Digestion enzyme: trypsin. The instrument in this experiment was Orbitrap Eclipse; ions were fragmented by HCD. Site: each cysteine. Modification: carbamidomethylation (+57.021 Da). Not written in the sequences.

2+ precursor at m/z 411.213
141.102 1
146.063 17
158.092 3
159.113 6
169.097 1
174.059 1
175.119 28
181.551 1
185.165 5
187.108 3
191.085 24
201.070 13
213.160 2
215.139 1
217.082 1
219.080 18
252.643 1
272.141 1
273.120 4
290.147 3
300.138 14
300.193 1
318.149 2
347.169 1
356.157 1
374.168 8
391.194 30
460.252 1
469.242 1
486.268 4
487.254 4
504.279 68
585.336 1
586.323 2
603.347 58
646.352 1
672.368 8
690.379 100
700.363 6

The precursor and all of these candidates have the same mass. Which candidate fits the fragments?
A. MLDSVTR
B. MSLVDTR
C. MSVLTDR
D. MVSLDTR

C, namely MSVLTDR.

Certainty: confident
Ions assigned: y1 at 175.119 | y2 at 290.147 | y3 at 391.194 | y4 at 504.279 | y4²⁺ at 252.643 | y5 at 603.347 | y6 at 690.379 | b2 at 219.080 | b3 at 318.149 | y1-NH3 at 158.092 | y2-NH3 at 273.120 | y3-NH3 at 374.168 | y4-H2O at 486.268 | y4-NH3 at 487.254 | y5-H2O at 585.336 | y5-NH3 at 586.323 | y6-H2O at 672.368 | b2-H2O at 201.070 | b3-H2O at 300.138 | a2 at 191.085 | SV-CO internal at 159.113 | SV-H2O internal at 169.097 | VL-CO internal at 185.165 | SV internal at 187.108 | VL internal at 213.160 | LT internal at 215.139 | TD internal at 217.082 | SVL internal at 300.193